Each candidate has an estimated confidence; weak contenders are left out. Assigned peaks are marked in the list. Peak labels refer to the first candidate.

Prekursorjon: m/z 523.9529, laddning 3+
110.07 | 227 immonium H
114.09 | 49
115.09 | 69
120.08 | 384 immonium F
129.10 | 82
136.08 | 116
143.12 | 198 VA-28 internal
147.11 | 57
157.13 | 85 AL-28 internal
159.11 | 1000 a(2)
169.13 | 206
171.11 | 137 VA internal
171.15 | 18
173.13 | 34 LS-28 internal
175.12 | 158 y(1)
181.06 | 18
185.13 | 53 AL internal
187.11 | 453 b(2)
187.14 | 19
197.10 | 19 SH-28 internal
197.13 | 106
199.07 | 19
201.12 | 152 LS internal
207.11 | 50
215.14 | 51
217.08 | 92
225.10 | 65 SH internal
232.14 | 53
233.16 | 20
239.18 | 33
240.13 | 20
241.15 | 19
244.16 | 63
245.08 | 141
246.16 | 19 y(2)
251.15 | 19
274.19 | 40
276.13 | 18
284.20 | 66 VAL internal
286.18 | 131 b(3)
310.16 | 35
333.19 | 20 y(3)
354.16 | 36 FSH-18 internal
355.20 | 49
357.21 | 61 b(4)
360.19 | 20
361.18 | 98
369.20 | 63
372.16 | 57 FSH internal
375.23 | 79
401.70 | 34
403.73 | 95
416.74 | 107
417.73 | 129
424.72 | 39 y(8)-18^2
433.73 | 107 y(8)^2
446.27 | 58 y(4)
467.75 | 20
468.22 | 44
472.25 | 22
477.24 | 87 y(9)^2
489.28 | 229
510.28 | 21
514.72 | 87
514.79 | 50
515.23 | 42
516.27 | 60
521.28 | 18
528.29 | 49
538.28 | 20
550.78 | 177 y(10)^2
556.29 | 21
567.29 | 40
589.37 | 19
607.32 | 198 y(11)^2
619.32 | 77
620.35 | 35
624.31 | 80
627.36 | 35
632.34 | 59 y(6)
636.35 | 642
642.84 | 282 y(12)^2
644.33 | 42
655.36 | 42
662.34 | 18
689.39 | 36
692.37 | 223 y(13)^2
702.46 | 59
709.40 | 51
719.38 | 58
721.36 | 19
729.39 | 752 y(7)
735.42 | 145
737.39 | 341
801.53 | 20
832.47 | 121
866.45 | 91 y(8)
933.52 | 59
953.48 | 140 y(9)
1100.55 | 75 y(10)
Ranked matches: {"SVVALFSHPGELSAR": "99%"}
Calculated mass: 1568.8311 Da | Error: +3.7 ppm | Backbone bonds with an ion: 12 of 14 | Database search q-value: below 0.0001 | Protein's organism: Escherichia coli | Neutral mass: 1568.837 Da | Stretches of unproven order: S1-V2, G10-E11
Another precursor seems to contribute: GGTTHLGLPVFNTVR, 3+, precursor 523.62. Ions: y(2) 274.19, y(3) 375.23, y(4) 489.28, b(6) 567.29, b(7) 624.31, y(5) 636.35, y(6) 735.42, b(8) 737.39, y(7) 832.47, b(10) 933.52

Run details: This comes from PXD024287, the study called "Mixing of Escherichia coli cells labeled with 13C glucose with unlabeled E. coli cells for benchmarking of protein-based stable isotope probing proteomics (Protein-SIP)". Biological source: Escherichia coli. Sample conditions: strain: K-12; material: cell pellet; medium: M9 minimal medium with glucose. Cleaved with trypsin. Fragmentation: HCD; instrument: Q Exactive Plus.